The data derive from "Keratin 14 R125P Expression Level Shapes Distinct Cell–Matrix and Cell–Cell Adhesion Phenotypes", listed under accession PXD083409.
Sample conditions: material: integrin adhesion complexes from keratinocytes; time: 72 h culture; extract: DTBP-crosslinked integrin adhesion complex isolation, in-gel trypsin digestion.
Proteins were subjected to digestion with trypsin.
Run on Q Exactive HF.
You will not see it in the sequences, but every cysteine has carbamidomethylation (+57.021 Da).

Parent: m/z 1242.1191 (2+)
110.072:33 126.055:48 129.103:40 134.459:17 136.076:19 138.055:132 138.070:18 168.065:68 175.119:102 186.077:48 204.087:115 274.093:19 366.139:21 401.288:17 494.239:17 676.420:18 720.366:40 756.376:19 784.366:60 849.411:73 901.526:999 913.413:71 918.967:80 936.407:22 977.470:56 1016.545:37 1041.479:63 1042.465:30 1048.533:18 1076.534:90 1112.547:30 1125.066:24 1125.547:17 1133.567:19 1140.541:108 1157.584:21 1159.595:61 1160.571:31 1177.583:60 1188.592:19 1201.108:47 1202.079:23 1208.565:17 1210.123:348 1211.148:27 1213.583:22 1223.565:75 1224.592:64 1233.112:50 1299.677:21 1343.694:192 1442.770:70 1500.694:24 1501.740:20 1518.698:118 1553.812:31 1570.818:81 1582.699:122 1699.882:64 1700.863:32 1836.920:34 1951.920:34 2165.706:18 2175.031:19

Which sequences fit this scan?
1) GLTM(ox)LDHEQVTPEDPGAQFLIR (99%)

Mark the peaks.
m/z 901.526: y8+
m/z 1210.123: parent-CH4SO++
m/z 1343.694: y12+
m/z 1582.699: b14+
m/z 1140.541: b10+
m/z 175.119: y1+
m/z 1076.534: b10-CH4SO+
m/z 1570.818: y14+
m/z 918.967: y16++
m/z 1223.565: b11-H2O+
m/z 849.411: b8-CH4SO+
m/z 913.413: b8+
m/z 1442.770: y13+
m/z 1699.882: y15+
m/z 1041.479: b9+
m/z 1177.583: b11-CH4SO+
m/z 784.366: b7+
m/z 977.470: b9-CH4SO+
m/z 1233.112: parent-H2O++
m/z 720.366: b7-CH4SO+
m/z 1016.545: y9+
m/z 1951.920: y17+
m/z 1836.920: y16+
m/z 110.072: Imm-H
m/z 1553.812: y14-NH3+
m/z 1112.547: a10+
m/z 1213.583: y21++
m/z 756.376: a7+
m/z 676.420: y5+
m/z 401.288: y3+
m/z 494.239: HEQV internal

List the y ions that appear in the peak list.
y1, y3, y5, y8, y9, y12, y13, y14, y15, y16, y17 and y21.

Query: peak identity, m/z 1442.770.
At m/z 1442.770: y13+, corresponding to the last 13 residues (VTPEDPGAQFLIR), charge 1+.

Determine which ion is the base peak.
m/z 901.526 is identified as y8+, representing the last 8 residues (PGAQFLIR), charge 1+.

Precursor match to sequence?
Calculated m/z 1242.1154 implies an error of +3.0 ppm.